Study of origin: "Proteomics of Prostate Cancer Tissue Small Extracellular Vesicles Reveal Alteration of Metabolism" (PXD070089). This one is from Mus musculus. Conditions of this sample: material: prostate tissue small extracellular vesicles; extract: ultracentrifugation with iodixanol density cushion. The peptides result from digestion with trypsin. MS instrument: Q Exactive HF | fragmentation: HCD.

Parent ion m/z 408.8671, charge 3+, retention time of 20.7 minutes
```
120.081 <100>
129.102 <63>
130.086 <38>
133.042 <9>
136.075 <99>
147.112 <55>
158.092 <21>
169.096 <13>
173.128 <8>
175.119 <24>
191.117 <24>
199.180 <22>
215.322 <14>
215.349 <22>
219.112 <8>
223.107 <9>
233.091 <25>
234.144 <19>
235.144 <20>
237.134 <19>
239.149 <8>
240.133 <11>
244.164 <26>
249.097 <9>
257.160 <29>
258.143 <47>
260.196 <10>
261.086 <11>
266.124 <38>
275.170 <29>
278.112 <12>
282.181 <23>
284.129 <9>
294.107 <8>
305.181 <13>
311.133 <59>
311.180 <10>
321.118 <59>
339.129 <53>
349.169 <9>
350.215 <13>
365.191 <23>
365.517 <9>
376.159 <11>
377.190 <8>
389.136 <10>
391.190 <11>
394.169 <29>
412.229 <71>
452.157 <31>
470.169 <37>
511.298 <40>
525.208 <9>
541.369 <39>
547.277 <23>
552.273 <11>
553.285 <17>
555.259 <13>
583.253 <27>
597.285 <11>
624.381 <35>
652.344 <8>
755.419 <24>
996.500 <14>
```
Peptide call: MPDGS(-18.01)MLVHQK
Conf.: 45%
Alternative assignments: MPD(-18.01)GSMLVHQK (prob. 45%)
Same sequence; the site is what is uncertain.
Observed mass: 1223.579 Da
Fragment assignments (best match): 129.102 (y1-H2O), 130.086 (y1-NH3), 147.112 (y1), 257.160 (y2-H2O), 258.143 (y2-NH3), 275.170 (y2), 339.129 (internal PDGS(-18.01)), 350.215 (internal LVH), 365.191 (internal VHQ), 412.229 (y3), 452.157 (b5-H2O), 470.169 (b5), 511.298 (y4), 547.277 (y10^2), 583.253 (internal PDGS(-18.01)ML), 624.381 (y5), 755.419 (y6), 996.500 (y9)